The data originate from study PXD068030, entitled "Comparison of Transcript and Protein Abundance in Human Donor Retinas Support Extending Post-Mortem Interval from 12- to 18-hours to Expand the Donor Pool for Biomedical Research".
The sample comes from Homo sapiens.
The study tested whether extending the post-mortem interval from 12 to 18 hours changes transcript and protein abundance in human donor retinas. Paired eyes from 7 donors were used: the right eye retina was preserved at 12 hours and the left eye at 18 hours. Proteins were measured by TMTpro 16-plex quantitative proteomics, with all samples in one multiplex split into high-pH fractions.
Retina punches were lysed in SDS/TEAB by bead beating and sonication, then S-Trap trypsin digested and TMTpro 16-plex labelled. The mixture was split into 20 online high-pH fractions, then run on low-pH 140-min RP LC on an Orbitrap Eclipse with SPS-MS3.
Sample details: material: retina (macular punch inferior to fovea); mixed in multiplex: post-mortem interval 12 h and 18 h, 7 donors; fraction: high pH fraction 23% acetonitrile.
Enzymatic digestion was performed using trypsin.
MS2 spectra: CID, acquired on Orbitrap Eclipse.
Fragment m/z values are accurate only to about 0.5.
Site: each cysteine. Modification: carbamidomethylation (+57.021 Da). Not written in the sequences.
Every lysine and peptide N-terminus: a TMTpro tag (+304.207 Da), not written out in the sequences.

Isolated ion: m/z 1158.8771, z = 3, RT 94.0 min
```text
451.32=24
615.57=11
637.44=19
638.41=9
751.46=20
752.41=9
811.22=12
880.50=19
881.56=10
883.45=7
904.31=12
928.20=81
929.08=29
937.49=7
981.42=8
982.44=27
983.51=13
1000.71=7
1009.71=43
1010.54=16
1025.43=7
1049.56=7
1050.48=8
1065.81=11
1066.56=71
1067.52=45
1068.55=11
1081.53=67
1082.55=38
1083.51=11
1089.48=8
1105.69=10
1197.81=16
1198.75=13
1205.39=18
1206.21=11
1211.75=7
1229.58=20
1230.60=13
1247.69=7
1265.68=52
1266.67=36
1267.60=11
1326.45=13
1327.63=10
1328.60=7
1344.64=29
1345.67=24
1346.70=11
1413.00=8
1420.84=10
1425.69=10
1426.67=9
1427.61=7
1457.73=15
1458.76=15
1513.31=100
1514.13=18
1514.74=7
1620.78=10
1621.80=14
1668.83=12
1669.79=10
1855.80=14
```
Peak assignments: y1 (451.32); y7 2+ (615.57); y2 (637.44); y2 M+1 (638.41); y3 (751.46); y3 M+1 (752.41); y4 (880.50); y4 M+1 (881.56); b5 (883.45); y11 2+ (904.31); b13 2+ (928.20); b6 (982.44); b6 M+1 (983.51); b14-H2O 2+ (1000.71); b14 2+ (1009.71); y13 2+ (1025.43); y6-NH3 (1049.56); y6 (1066.56); y6 M+1 (1067.52); b7 (1081.53); b7 M+1 (1082.55); y14 2+ (1105.69); y16 2+ (1197.81); b17 2+ (1205.39); y7-H2O (1211.75); y7 (1229.58); y7 M+1 (1230.60); b9 (1265.68); b9 M+1 (1266.67); y8 (1344.64); y8 M+1 (1345.67); b10 (1425.69); b10 M+1 (1426.67); y9 (1457.73); y9 M+1 (1458.76); y10 (1620.78); b12 (1668.83); b12 M+1 (1669.79)
Proposed peptide: SSDECVVALCDQWYLDYGEENWK (prob. 99%)
Mods: only the fixed ones | Chemical formula: C141[13C]14H226N32[15N]4O50S2 | Precursor mass error: +1.5 ppm | Backbone bonds with an ion: 15 of 22 | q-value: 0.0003 | Protein's organism: Homo sapiens | Observed mass: 3473.609 Da | Residues whose order the peaks leave open: S1-C5, A8-L9, D11-Q12, G18-E19